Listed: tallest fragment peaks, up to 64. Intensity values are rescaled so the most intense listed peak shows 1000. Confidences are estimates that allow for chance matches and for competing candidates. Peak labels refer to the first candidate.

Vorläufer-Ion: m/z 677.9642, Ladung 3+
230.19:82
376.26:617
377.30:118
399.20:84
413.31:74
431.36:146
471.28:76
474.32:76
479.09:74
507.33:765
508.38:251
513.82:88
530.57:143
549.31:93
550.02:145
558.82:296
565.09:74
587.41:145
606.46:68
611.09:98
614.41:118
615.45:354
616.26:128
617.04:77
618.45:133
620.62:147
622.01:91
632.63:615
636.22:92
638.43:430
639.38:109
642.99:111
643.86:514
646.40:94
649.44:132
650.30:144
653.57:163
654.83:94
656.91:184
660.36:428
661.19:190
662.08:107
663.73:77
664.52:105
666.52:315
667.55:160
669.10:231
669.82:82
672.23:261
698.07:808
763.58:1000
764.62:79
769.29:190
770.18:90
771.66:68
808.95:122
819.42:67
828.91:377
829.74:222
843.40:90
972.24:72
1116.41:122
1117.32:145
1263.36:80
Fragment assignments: y1 (376.26); y1+i (377.30); y2 (507.33); y2+i (508.38); b7^2 or y7^2 (530.57); b8^2 (558.82); b9^2 (632.63); y3 (638.43); y3+i (639.38); parent-H2O^3 (672.23); b10^2 (698.07); b11^2 (763.58); y4 (769.29); b12^2 (828.91); b5 (843.40); b6 (972.24); b8 (1116.41); b9 (1263.36)
Sequence: [+229.1629]-C[+45.9877]DEGYESGFMMMK[+229.1629] (prob. 99%)
PTMs: a TMT 6/10/11-plex tag on the N-terminus, methylthio (MMTS) blocking on C1 and a TMT 6/10/11-plex tag on K13
Elemental formula: C80[13C]8H136N16[15N]2O26S5
Theoretical neutral mass: 2030.8686 Da
Precursor mass error: +1.1 ppm
Intensity explained: 50%
Bond coverage: 7 of 12
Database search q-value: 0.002
Protein: Fibrillin-1 (FBN1, P35555)
Location: 1097-1109
Precursor neutral mass: 2030.871 Da
Stretches of unproven order: C1-Y5, S7-G8

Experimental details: Sampled organism(s): Homo sapiens. For digestion, trypsin was used. Spectra were acquired by CID fragmentation; the instrument was Orbitrap Fusion Lumos. Fragments were measured at unit resolution, so match them within 0.5 m/z.